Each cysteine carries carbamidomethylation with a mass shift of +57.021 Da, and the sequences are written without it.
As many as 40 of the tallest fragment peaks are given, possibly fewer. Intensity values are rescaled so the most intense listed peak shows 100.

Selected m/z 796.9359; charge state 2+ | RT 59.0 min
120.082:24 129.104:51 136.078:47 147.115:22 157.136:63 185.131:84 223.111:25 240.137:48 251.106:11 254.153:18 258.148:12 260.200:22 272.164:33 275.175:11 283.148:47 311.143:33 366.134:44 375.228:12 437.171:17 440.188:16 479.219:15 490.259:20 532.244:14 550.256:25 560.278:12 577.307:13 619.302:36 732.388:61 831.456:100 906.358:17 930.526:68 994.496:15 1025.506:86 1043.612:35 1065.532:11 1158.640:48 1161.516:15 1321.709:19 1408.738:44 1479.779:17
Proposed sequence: IASYDLVVLEDDLK
Estimated confidence: very strong, 99%
Mods: none
Formula: C72H117N15O25
Monoisotopic mass: 1591.8345 Da
Precursor error: +14.3 ppm
Share of listed intensity explained: 73%
Neutral mass: 1591.857 Da
Residues whose order the peaks leave open: none
Peak assignments:
y1	147.115
y2	260.200
y3	375.228
y4	490.259
y5	619.302
y6	732.388
y7	831.456
y8	930.526
y9	1043.612
y10	1158.640
y11	1321.709
y12	1408.738
y13	1479.779
b2	185.131
b3	272.164
b5	550.256
y1-18	129.104
b3-18	254.153
b5-18	532.244
a2	157.136
int. SY-28	223.111
int. SY	251.106
int. SYD	366.134
int. ASYD	437.171
int. SYDL	479.219
Imm-Y	136.078

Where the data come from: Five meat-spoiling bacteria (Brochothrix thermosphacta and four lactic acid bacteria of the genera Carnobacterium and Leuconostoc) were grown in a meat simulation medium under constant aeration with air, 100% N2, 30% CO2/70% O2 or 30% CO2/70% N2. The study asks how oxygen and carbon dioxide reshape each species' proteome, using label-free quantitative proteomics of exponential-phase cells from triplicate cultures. Recorded for this sample: material: bacterial cells; medium: meat simulation medium; time: exponential growth phase. Enzymatic digestion was performed using trypsin. Note that the data were acquired on Q Exactive HF-X with HCD fragmentation.